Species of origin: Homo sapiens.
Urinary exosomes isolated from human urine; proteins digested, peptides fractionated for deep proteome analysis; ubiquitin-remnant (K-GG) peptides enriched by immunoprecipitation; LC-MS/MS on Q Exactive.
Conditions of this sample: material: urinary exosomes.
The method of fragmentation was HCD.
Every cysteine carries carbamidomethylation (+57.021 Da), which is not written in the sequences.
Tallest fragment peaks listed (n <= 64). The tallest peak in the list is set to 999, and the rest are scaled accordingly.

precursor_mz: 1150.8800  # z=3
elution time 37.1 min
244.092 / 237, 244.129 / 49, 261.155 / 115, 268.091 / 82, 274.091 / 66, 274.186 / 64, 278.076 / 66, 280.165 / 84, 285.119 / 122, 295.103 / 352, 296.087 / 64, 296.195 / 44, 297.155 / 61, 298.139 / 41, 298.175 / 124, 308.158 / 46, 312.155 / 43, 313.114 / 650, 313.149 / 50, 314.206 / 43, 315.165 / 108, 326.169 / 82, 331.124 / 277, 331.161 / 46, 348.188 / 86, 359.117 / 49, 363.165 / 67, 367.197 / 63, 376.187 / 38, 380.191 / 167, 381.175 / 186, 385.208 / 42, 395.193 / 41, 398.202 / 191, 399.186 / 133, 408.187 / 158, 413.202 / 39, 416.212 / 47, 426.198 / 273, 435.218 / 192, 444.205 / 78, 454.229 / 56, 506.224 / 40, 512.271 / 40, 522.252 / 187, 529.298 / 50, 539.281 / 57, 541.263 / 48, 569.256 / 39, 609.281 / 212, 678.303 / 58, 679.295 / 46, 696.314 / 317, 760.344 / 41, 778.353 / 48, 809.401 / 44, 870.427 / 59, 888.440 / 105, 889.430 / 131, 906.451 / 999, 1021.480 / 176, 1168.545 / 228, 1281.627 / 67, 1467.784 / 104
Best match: FNAGAM(+15.99)ENWGLVTYRENSLLFDPLSSSSSNK
Confidence in the match: probable, 90%
Chemical formula: C151H228N40O51S; Share of listed intensity explained: 60%; Bonds covered: 11 of 30; Source protein: Aminopeptidase N (ANPEP, P15144); Protein's organism: Homo sapiens; Residues whose order the peaks leave open: F1-L19, N30-K31
Labelled peaks: 244.129 y2-NH3, 261.155 y2, 280.165 internal PLS-H2O, 296.195 internal LVT-H2O, 297.155 internal NSL-H2O, 298.175 internal PLS, 313.114 internal ENS-H2O, 314.206 internal LVT, 315.165 internal NSL, 326.169 internal DPL, 331.124 internal ENS, 331.161 y3-NH3, 348.188 y3, 376.187 internal LFD, 385.208 internal PLSS, 413.202 internal DPLS, 435.218 y4, 444.205 internal ENSL, 522.252 y5, 609.281 y6, 678.303 y7-H2O, 679.295 y7-NH3, 696.314 y7, 809.401 y8, 888.440 y9-H2O, 889.430 y9-NH3, 906.451 y9, 1021.480 y10, 1168.545 y11, 1281.627 y12